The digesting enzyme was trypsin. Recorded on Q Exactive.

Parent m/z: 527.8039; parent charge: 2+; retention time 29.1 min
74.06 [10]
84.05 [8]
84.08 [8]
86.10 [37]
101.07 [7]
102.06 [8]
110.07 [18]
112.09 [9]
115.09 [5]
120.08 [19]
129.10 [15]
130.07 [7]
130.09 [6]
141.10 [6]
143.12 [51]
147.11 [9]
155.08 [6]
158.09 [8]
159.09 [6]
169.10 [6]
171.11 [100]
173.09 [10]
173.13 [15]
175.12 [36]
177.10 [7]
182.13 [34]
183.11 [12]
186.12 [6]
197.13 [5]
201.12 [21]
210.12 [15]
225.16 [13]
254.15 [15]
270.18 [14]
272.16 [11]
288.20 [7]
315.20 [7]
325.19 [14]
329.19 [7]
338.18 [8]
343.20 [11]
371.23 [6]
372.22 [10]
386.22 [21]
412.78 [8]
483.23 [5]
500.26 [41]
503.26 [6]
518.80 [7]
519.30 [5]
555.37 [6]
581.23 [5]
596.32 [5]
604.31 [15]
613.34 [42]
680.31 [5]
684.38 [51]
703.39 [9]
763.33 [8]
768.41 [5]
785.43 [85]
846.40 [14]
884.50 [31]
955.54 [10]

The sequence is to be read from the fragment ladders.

The uncharged mass of the precursor at m/z 527.8039 (2+) is 1053.593 Da.

Start at 19.018 (water plus a proton) and follow the y series from the C-terminus:
y1 175.12: +156.10 = R
y3 329.19: +154.07 = a mass that would fit G + P
y4 386.22: +57.03 = G
y5 500.26: +114.04 = N
y6 613.34: +113.08 = L/I
y7 684.38: +71.04 = A
y8 785.43: +101.05 = T
y9 884.50: +99.07 = V
y10 955.54: +71.04 = A
Delta (MH+ - last y): 99.06 = V

Reading from the N-terminal end, the b series starts at a proton (1.007):
b2 171.11: +170.10 = a mass that would fit A + V, or G + L/I
b3 270.18: +99.07 = V
b4 371.23: +101.05 = T

What the steps support is VAVTALNG<gap 154.07>R; they leave the rest open. Read L as L or I.

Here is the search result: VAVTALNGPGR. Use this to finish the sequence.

154.07 Da is PG, whose residues add up to 154.074.
Peptide mass: 1053.593 Da (calculated).

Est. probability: 0.99
Assigned peaks: imm(T) 74.06 | imm(L/I) 86.10 | imm(R-NH3) 112.09 | a2 143.12 | internal GP 155.08 | y1-NH3 158.09 | b2 171.11 | internal TA 173.09 | internal VT-CO 173.13 | y1 175.12 | internal VT-H2O 183.11 | internal VT 201.12 | internal AVT-H2O 254.15 | b3 270.18 | internal AVT 272.16 | y3 329.19 | internal AVTA 343.20 | b4 371.23 | y4 386.22 | y5-NH3 483.23 | y5 500.26 | parent-H2O(2+) 518.80 | parent-NH3(2+) 519.30 | y6-NH3 596.32 | y6 613.34 | y7 684.38 | y8-NH3 768.41 | y8 785.43 | y9 884.50 | y10 955.54
Probably mixed in: EAHGGEVTVVTMGPAK, 3+, precursor 528.27. Ions: y1 147.11 | y3 315.20 | y4 372.22 | y5 503.26 | b6 581.23 | y6 604.31 | y7 703.39